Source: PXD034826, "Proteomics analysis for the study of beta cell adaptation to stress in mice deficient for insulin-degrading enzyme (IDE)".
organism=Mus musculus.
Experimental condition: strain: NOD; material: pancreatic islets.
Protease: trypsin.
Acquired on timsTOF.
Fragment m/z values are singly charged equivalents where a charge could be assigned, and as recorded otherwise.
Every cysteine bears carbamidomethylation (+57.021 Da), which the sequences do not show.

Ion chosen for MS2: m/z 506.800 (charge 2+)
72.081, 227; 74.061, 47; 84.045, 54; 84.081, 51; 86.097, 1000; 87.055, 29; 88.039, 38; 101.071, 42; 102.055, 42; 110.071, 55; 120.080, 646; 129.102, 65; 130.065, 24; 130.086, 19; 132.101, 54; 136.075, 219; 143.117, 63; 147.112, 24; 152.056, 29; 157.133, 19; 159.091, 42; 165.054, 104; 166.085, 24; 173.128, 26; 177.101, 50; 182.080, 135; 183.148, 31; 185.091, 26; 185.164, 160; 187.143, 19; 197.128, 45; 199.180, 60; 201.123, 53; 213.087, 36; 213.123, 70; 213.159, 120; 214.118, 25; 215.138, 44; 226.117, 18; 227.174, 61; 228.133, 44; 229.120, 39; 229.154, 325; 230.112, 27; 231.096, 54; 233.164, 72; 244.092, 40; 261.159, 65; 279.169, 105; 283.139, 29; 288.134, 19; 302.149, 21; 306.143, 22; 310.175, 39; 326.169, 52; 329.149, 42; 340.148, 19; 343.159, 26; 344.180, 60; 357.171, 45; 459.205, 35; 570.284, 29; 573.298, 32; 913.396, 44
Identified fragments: nothing assigned
Hits: none found